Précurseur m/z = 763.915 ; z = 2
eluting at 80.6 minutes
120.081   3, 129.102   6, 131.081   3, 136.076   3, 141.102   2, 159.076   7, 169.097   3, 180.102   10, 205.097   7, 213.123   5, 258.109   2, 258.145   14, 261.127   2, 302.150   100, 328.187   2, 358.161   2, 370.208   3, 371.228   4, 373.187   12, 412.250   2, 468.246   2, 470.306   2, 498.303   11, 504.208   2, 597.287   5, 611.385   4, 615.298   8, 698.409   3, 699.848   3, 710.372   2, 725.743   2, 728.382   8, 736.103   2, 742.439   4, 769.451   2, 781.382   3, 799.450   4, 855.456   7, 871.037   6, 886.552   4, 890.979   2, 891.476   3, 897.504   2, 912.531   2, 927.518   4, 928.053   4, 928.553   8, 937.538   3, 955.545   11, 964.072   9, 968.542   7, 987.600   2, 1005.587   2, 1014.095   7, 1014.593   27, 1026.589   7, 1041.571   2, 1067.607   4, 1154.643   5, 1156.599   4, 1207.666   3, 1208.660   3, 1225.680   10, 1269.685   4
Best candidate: SAVLDELKVAQAPW (firm)
Modifications: none
Chemical formula: C70H111N17O21
Matched intensity: 59%
Backbone bonds with an ion: 11 of 13
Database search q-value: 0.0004
Protein match: Carbamoyl-phosphate synthase [ammonia], mitochondrial (CPS1, P31327)
Position in protein: 1093-1106
Protein's organism: Homo sapiens
Measured neutral mass: 1525.815 Da
Stretches of unproven order: S1-A2, K8-V9
Explained peaks:
120.081   3 unassigned, 129.102   6 unassigned, 131.081   3 a2, 136.076   3 unassigned, 141.102   2 AP-CO internal, 159.076   7 b2, 169.097   3 AP internal, 180.102   10 unassigned, 205.097   7 y1, 213.123   5 unassigned, 258.109   2 unassigned, 258.145   14 b3, 261.127   2 unassigned, 302.150   100 y2, 328.187   2 VLD internal, 358.161   2 LDE internal, 370.208   3 VAQA internal, 371.228   4 b4, 373.187   12 y3, 412.250   2 unassigned, 468.246   2 b5-H2O, 470.306   2 unassigned, 498.303   11 unassigned, 504.208   2 unassigned, 597.287   5 b6-H2O, 611.385   4 unassigned, 615.298   8 b6, 698.409   3 unassigned, 699.848   3 unassigned, 710.372   2 b7-H2O, 725.743   2 unassigned, 728.382   8 b7, 736.103   2 unassigned, 742.439   4 unassigned, 769.451   2 unassigned, 781.382   3 unassigned, 799.450   4 y7, 855.456   7 unassigned, 871.037   6 unassigned, 886.552   4 unassigned, 890.979   2 unassigned, 891.476   3 unassigned, 897.504   2 unassigned, 912.531   2 y8, 927.518   4 unassigned, 928.053   4 unassigned, 928.553   8 unassigned, 937.538   3 b9-H2O, 955.545   11 b9, 964.072   9 unassigned, 968.542   7 unassigned, 987.600   2 unassigned, 1005.587   2 unassigned, 1014.095   7 unassigned, 1014.593   27 unassigned, 1026.589   7 b10, 1041.571   2 y9, 1067.607   4 unassigned, 1154.643   5 b11, 1156.599   4 y10, 1207.666   3 b12-H2O, 1208.660   3 b12-NH3, 1225.680   10 b12, 1269.685   4 y11

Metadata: Species of origin: Homo sapiens. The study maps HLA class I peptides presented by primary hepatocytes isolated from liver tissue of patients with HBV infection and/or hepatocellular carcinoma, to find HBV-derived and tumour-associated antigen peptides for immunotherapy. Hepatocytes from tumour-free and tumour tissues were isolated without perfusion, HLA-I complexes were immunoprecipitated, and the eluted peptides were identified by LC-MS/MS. Sample details: extract: HLA-I bound peptides (immunoprecipitation). Digestion protocol: none (no protease). Fragmentation by HCD; spectra measured on Orbitrap Fusion Lumos.